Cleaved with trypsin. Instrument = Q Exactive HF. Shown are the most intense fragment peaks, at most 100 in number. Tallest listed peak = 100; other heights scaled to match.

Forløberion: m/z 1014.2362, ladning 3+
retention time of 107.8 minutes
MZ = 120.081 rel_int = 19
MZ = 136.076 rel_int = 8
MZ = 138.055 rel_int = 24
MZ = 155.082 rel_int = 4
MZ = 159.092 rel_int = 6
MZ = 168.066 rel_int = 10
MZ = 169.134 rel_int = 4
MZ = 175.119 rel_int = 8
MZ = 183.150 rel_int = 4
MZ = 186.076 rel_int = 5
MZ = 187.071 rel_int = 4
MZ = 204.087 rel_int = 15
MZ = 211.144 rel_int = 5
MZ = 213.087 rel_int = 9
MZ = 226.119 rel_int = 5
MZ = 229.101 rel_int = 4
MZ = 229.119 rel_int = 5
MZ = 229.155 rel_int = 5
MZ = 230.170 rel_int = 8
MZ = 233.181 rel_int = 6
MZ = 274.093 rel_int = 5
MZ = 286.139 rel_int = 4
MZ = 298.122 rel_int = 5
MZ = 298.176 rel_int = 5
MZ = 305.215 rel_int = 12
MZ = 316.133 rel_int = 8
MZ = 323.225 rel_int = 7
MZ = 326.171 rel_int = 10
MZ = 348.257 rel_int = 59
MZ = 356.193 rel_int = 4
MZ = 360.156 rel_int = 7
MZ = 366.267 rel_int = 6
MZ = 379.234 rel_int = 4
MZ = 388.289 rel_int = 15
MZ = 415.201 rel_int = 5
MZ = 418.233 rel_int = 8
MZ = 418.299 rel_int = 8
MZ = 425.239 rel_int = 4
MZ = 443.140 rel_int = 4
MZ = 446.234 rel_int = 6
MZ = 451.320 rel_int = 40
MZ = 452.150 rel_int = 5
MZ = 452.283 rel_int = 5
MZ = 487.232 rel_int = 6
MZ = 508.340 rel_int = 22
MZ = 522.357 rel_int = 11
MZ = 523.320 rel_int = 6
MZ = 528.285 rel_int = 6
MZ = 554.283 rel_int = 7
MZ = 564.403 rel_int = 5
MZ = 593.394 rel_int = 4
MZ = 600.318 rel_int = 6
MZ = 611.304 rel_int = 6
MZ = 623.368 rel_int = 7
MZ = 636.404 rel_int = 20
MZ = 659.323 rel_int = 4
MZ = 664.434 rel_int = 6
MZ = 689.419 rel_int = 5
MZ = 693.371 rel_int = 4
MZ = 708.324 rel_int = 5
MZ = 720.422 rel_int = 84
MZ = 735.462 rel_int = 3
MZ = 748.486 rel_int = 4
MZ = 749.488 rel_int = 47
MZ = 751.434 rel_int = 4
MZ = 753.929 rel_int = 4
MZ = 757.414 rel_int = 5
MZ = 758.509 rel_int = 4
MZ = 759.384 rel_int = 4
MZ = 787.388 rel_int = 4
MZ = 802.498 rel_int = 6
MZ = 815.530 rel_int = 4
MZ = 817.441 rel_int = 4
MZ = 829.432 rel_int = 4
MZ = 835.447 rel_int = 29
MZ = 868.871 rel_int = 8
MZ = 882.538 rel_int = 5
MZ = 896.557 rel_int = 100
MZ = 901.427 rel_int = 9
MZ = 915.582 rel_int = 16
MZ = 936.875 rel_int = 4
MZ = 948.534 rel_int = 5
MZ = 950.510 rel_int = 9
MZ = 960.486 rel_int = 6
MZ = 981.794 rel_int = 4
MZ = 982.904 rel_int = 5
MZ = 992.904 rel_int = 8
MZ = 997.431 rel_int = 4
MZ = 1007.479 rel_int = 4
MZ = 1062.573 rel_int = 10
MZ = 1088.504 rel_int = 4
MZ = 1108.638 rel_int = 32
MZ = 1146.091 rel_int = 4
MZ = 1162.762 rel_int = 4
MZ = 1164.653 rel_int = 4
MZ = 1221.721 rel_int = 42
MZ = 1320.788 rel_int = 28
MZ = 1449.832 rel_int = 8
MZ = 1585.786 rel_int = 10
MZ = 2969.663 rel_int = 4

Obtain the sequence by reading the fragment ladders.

The precursor ion at m/z 1014.2362 carries charge 3+, so its neutral mass is 3039.687 Da.

y ladder, starting at 19.018 for water plus a proton, read from the C-terminus:
y1 451.320: +432.302 = K(+304.21)
y2 508.340: +57.020 = G
y3 623.368: +115.028 = a mass that would fit D
y4 720.422: +97.054 = P
y5 835.447: +115.025 = D
y6 948.534: +113.087 = L/I
y7 1062.573: +114.039 = N
From the final y ion to the full peptide (MH+): 1978.12 = an unassigned stretch

b ladder, read from the N-terminal end, beginning with a proton (1.007):
b1 452.283: +451.276 = F with the terminal +304.21
b2 523.320: +71.037 = A
b3 636.404: +113.084 = L/I
b4 749.488: +113.084 = L/I
b5 896.557: +147.069 = F
b7 1108.638: +212.081 = possibly D + P (order not shown)
b8 1221.721: +113.083 = L/I
b9 1320.788: +99.067 = V
b10 1449.832: +129.044 = E

Across the two ladders, b 1449.832 to the complement of y 1062.573: 529.30 = an unassigned stretch

These steps get as far as (+304.21)-FALLF{212.081}LVE{529.30}NLDP{115.028}GK(+304.21), leaving the gaps open. I and L are not distinguished.

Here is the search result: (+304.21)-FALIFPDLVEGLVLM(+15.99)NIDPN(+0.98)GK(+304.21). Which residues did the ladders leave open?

PD accounts for the 212.081 gap (calc. 212.080).
GLVLM(+15.99) accounts for the 529.30 gap (calc. 529.293).
N(+0.98) accounts for the 115.028 gap (calc. 115.027).
Calculated mass 3039.685 Da; observed 3039.687 Da.

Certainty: 0.99
Ions assigned: 896.557 is b5; 720.422 is y4; 749.488 is b4; 1221.721 is b8; 451.320 is y1; 1108.638 is b7; 835.447 is y5; 1320.788 is b9; 508.340 is y2; 636.404 is b3; 120.081 is Imm-F; 305.215 is intact tag; 326.171 is internal PDL; 1062.573 is y7; 213.087 is internal PD; 992.904 is precursor-CH4SO+++; 1449.832 is b10; 360.156 is internal FPD; 554.283 is internal PDLVE; 623.368 is y3; 611.304 is internal PDLVEG; 523.320 is b2; 948.534 is y6; 452.283 is b1; 229.119 is internal DL; 286.139 is internal VEG; 425.239 is internal PDLV; 817.441 is y5-H2O; 187.071 is internal EG